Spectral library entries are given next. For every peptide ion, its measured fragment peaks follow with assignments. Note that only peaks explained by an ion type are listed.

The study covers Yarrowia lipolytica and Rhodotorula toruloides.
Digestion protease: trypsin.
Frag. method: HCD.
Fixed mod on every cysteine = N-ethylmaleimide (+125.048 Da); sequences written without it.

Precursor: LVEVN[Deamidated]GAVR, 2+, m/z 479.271
175.1185 5 y1
185.1644 69 a2
201.1231 5 internal-VE-CO
211.1073 2 internal-VE-H2O
213.1593 31 b2
229.1178 6 internal-VE
259.1396 5 y5^2+
274.1870 2 y2
314.2068 1 a3
342.2018 13 b3
345.2226 2 y3
402.2452 20 y4
441.2695 1 b4
500.2447 2 y5-NH3
517.2720 43 y5
616.3394 34 y6
727.3699 8 y7-H2O
745.3812 100 y7
844.4476 10 y8
Chance of being right: 0.99

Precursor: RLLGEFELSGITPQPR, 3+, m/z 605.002
120.0797 26 immonium F
175.1183 5 y1
197.1273 10 internal-IT-H2O
201.1216 10 internal-LS
215.1382 15 internal-IT
225.1225 16 internal-EL-H2O
243.1322 10 internal-EL
249.1453 7 y4^2+
255.1444 7 y2-NH3
272.1670 11 y2
277.1177 15 internal-EF
299.6703 9 y5^2+
423.2249 9 b7^2+
497.2822 73 y4
523.2899 8 b9^2+
542.7941 5 b10-H2O^2+
569.3404 27 b5
598.3297 68 y5
599.0012 9 p-H2O^3+
658.8668 9 b12^2+
711.4110 19 y6
716.4088 37 b6
768.4351 58 y7
817.4510 13 a7
837.4504 7 y8-H2O
845.4490 100 b7
855.4667 69 y8
958.5320 27 b8
968.5459 10 y9
1102.5874 43 b10
Chance of being right: 0.99

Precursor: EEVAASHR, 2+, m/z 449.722
110.0703 31 immonium H
175.1173 26 y1
231.0967 27 a2
241.0796 24 b2-H2O
259.0914 38 b2
271.1449 26 y5^2+
320.6785 14 y6^2+
340.1483 30 b3-H2O
399.2087 31 y3
411.1828 14 b4-H2O
440.7167 35 p-H2O^2+
470.2463 48 y4
541.2829 100 y5
640.3525 48 y6
769.3882 12 y7
Chance of being right: 0.99